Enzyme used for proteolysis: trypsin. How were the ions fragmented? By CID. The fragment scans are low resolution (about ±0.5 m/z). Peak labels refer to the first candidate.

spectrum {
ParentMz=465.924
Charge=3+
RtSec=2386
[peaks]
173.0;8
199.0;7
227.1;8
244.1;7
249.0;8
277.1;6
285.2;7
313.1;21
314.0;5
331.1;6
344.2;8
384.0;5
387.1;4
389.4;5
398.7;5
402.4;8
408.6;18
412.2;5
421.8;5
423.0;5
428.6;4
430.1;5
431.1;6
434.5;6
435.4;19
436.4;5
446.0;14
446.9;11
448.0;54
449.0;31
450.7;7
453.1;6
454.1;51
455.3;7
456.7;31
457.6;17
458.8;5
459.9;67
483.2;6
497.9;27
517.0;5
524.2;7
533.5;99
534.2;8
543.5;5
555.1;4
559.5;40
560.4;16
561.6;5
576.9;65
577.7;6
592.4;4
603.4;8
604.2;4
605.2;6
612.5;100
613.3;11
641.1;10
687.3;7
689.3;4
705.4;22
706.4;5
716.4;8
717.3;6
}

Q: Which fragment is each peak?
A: 398.7 [y7++], 448.0 [y8++ +V], 497.9 [y9++ +V], 576.9 [y11++ +SA], 612.5 [y12++ +A], 173.0 [b2 +GD], 244.1 [b3 +A], 603.4 [y12-H2O++], 483.2 [b6-H2O], 533.5 [y10++ or b11++], 459.9 [p-H2O+++]

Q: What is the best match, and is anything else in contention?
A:
- GDASAVVHLQSAIK 95%

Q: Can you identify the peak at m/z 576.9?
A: Ion: y11++. m/z: 576.9. Corresponds to the last 11 residues (SAVVHLQSAIK), charge 2+.

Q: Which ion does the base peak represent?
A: The ion y12++ accounts for m/z 612.5: the last 12 residues (ASAVVHLQSAIK), charge 2+.

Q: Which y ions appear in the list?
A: y7, y8, y9, y11 and y12.